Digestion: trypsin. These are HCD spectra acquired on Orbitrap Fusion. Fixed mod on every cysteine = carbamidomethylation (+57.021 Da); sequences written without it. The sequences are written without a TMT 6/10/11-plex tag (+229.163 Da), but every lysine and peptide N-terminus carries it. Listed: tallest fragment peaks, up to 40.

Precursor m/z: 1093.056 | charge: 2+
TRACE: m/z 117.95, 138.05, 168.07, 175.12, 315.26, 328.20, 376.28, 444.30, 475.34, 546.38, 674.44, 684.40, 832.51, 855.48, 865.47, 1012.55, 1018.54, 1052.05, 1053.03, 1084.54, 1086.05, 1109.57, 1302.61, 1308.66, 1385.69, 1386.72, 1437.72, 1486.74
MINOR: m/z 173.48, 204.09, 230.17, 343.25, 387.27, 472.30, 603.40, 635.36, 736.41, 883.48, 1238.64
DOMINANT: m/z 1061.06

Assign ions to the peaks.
{"175.12": "y1", "387.27": "y3", "1302.61": "y11", "343.25": "b1", "472.30": "b2", "635.36": "b3", "736.41": "b4", "883.48": "b5", "1109.57": "b7", "1308.66": "b9", "1437.72": "b10", "684.40": "y6-CH4SO", "1238.64": "y11-CH4SO", "865.47": "b5-H2O", "315.26": "a1", "444.30": "a2", "855.48": "a5", "1061.06": "precursor-CH4SO 2+", "1084.54": "precursor-NH3 2+", "230.17": "tag ion"}

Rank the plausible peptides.
IEYTFPEAQEVM[Oxidation]DLVR (confidence 0.99)

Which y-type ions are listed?
y1, y3 and y11.

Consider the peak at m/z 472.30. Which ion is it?
m/z: 472.30 | Ion: b2 | Description: the first 2 residues (IE), charge 1+

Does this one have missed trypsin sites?
Zero missed sites.